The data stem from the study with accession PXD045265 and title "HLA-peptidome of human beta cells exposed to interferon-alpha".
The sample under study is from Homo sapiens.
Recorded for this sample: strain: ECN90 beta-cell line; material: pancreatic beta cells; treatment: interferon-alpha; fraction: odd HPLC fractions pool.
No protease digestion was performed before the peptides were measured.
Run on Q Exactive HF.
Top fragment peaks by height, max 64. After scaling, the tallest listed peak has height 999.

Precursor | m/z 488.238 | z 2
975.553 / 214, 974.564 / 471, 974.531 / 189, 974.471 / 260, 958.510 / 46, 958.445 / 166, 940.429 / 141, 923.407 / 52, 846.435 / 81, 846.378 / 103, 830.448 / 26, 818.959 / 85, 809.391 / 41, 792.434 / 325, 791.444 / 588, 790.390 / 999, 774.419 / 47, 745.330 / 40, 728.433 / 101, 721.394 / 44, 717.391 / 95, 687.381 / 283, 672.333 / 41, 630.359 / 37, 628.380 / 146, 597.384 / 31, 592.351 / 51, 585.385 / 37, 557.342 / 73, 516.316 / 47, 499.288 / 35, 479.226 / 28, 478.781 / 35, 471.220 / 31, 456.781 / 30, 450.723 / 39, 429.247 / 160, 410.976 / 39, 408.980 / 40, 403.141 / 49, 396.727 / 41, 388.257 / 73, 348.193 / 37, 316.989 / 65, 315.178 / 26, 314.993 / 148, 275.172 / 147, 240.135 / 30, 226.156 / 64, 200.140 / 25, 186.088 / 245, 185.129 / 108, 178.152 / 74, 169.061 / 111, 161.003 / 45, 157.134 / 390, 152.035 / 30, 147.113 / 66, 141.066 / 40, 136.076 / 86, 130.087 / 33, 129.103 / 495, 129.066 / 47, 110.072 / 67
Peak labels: 147.113 [y1], 275.172 [y3], 388.257 [y4], 516.316 [y5], 630.359 [y6], 687.381 [y7], 790.390 [y8], 186.088 [b2], 129.103 [y1-H2O], 130.087 [y1-NH3], 200.140 [y2-H2O], 499.288 [y5-NH3], 169.061 [b2-NH3], 403.141 [internal QCGN]
Peptide candidates: {"GQCGNQIGAK": "99%"}
Elemental formula: C38H66N14O14S
Theoretical neutral mass: 974.4604 Da
Intensity explained: 34%
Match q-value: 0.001